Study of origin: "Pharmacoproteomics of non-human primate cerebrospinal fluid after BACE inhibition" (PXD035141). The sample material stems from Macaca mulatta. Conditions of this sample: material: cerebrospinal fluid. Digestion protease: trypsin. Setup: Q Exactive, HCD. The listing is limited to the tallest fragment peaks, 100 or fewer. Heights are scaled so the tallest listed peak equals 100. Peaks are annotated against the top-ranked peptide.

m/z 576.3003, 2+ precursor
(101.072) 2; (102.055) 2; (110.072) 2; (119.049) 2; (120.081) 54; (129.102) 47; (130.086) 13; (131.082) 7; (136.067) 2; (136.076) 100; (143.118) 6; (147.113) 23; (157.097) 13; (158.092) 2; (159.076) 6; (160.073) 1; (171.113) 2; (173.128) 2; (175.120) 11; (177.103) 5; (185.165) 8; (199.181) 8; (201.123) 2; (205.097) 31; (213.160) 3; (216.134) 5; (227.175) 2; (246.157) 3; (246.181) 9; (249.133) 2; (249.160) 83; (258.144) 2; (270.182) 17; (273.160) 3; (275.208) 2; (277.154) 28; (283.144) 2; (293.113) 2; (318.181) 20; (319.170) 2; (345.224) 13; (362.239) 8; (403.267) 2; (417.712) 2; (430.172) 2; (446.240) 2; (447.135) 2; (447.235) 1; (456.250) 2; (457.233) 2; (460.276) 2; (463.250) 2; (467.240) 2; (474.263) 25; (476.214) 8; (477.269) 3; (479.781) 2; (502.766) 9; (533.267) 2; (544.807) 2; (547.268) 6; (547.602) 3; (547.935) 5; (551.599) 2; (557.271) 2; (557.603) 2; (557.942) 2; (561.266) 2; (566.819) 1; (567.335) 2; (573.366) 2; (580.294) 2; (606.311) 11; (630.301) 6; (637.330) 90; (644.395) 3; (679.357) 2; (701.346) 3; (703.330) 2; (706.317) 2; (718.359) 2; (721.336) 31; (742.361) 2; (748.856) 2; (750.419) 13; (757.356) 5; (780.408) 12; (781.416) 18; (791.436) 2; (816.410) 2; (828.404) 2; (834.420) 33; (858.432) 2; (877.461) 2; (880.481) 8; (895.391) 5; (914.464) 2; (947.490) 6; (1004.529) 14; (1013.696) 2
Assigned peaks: y1 (147.113) | y2 (275.208) | y3 (362.239) | y4 (477.269) | y5 (606.311) | y6 (721.336) | y7 (834.420) | y7++ (417.712) | y9 (1004.529) | y9++ (502.766) | b2 (205.097) | b3 (318.181) | y1-H2O (129.102) | y1-NH3 (130.086) | y6-H2O (703.330) | y7-H2O (816.410) | a2 (177.103) | internal DEDS (447.135) | E immonium (102.055) | F immonium (120.081)
Candidate peptides: {"FGLLDEDSKK": "near certain"}
PTMs: none; Formula: C51H82N12O18; Precursor mass error: -0.8 ppm; Bonds covered: 9 of 9; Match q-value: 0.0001; Protein: Uncharacterized protein (LOC721200, A0A1D5Q2R8); Observed mass: 1150.586 Da; Residues whose order the peaks leave open: none
Probably co-isolated: GVLVTVSSASTK (2+), giving b2 (157.097) | b3 (270.182) | y6 (580.294) | y7 (679.357) | y8 (780.408)